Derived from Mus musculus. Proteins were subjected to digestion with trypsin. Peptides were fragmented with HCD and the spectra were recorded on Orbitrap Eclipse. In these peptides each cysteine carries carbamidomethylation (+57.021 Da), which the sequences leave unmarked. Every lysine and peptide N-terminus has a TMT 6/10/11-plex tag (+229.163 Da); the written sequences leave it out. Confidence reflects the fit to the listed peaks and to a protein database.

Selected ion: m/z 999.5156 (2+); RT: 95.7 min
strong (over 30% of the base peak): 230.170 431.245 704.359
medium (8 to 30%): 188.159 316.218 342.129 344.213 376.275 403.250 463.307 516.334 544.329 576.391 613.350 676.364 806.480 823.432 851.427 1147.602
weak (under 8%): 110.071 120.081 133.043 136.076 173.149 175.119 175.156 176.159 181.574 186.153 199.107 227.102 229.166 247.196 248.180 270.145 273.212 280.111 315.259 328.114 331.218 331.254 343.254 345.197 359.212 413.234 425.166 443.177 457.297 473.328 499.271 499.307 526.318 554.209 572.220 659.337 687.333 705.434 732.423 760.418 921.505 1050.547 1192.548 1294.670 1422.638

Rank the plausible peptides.
NSLCFPEDTEISK
Posterior probability: 99%
Other candidates: n/a

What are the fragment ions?
imm. F: 120.081
imm. C(cam): 133.043
int(PE-CO): 199.107
int(PE): 227.102
whole tag: 230.170
a1: 316.218
int(PED): 342.129
b1: 344.213
y1: 376.275
a2: 403.250
b2-H2O: 413.234
b2: 431.245
int(PEDT): 443.177
y2: 463.307
a3: 516.334
b3-H2O: 526.318
b3: 544.329
int(PEDTE): 572.220
y3: 576.391
a4: 676.364
b4-NH3: 687.333
b4: 704.359
y4: 705.434
y5: 806.480
a5: 823.432
b5: 851.427
y6: 921.505
y7: 1050.547
y8: 1147.602
b8: 1192.548
y9: 1294.670
b10: 1422.638

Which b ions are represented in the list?
b1, b2, b3, b4, b5, b8 and b10.

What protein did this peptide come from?
Rho-associated protein kinase 2 (Rock2, P70336), residues 311 to 323.